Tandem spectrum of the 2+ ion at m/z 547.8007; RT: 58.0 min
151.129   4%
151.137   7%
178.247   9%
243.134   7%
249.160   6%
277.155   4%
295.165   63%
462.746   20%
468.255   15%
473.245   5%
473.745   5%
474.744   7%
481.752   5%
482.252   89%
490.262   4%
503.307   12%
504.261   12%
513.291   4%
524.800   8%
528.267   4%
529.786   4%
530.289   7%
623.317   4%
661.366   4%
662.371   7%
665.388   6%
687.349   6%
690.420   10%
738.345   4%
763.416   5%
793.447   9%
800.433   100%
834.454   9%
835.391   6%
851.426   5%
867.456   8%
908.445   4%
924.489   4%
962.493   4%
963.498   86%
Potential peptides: {"GLMQEKIYI": 0.98}
Modifications: none
Calculated mass: 1093.5842 Da
Error: +2.4 ppm
Intensity explained: 68%
Bonds covered: 6 of 8
Source protein: DNA (cytosine-5)-methyltransferase 1 (DNMT1, P26358)
Position in protein: 500-508
Taxon: Homo sapiens
Measured neutral mass: 1093.587 Da
Residues the ladder does not order: G1-L2, E5-K6
Interpreted peaks:
800.433 b7
482.252 b8++
963.498 b8
295.165 y2
462.746 y7++
793.447 y6
665.388 y5
687.349 b6
473.745 b8-H2O++ isotope
473.245 b8-H2O++
277.155 y2-H2O
924.489 y7

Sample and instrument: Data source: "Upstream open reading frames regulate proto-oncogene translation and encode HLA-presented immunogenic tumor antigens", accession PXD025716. The sample derives from Homo sapiens. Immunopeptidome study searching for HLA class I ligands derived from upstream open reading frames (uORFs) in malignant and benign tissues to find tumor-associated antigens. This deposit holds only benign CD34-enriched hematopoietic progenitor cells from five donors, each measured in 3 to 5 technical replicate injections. Conditions of this sample: material: CD34-enriched hematopoietic progenitor cells from mobilized blood; clinical group: benign (no hematological malignancy); extract: HLA class I peptides (W6/32 immunoaffinity); method: nano-LC-MS/MS, Orbitrap Fusion Lumos, CID, positive. The spectra come from peptides that were not subjected to protease digestion. The peptide ions were fragmented by CID.